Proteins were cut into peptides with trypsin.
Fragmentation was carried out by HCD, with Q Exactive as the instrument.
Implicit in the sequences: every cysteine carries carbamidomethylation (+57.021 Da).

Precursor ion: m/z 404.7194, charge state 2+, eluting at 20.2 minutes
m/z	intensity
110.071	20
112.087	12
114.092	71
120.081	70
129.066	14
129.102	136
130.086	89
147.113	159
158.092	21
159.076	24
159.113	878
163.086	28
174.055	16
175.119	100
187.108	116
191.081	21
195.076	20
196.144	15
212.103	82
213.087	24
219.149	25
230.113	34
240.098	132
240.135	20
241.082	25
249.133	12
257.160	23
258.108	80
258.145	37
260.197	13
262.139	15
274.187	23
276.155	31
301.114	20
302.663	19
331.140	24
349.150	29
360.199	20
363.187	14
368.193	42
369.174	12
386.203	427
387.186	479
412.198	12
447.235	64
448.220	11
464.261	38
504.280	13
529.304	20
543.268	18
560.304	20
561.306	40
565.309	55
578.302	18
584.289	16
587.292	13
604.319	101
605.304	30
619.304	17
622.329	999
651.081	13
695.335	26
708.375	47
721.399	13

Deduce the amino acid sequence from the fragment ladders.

Taking the precursor at m/z 404.7194 with its charge of 2+, we get a neutral mass of 807.424 Da.

y series, read from the C-terminus, beginning at water plus a proton (19.018):
y1 175.119: +156.101 = R
y2 274.187: +99.068 = V
y3 464.261: +190.074 = W(+3.99)
y4 565.309: +101.048 = T
y5 622.329: +57.020 = G
y6 721.399: +99.070 = V
MH+ - last y ion: 87.03 = S

Answer: the peptide is SVGTW(+3.99)VR, with calculated mass 807.424 Da.

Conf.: 90%
Peak assignments: immonium R-NH3 at 112.087, y1-NH3 at 158.092, internal GT at 159.076, a2 at 159.113, y1 at 175.119, b2 at 187.108, internal VGT-H2O at 240.135, y2-NH3 at 257.160, internal VGT at 258.145, y2 at 274.187, y5-H2O²⁺ at 302.663, internal GTW(+3.99)-H2O at 331.140, internal GTW(+3.99) at 349.150, y3-NH3 at 447.235, internal VGTW(+3.99) at 448.220, y3 at 464.261, y4 at 565.309, y5-H2O at 604.319, y5-NH3 at 605.304, y5 at 622.329, y6 at 721.399